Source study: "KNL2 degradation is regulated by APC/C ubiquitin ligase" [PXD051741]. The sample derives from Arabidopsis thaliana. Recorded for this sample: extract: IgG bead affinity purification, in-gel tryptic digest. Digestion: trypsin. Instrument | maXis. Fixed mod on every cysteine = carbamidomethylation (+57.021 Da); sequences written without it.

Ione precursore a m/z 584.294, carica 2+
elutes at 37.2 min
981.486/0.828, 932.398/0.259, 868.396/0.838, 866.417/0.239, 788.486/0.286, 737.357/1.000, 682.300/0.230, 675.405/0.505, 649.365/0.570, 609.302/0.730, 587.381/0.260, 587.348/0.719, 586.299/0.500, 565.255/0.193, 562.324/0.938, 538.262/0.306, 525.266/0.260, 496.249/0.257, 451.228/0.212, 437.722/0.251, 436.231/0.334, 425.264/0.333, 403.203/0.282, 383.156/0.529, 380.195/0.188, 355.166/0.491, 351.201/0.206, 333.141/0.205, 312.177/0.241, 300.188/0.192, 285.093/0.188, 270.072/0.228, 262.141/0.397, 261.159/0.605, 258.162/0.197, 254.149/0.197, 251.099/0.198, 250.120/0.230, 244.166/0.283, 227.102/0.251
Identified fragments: 300.188 b3 | 451.228 y3 | 538.262 y4 | 609.302 y5 | 737.357 y6 | 868.396 y7 | 981.486 y8
Sequences that fit:
1) SVLMQASFER [firm, 99%]
Molecular formula: C50H82N14O16S; Monoisotopic mass: 1166.5754 Da; Share of listed intensity explained: 27%; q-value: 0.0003; Observed mass: 1166.573 Da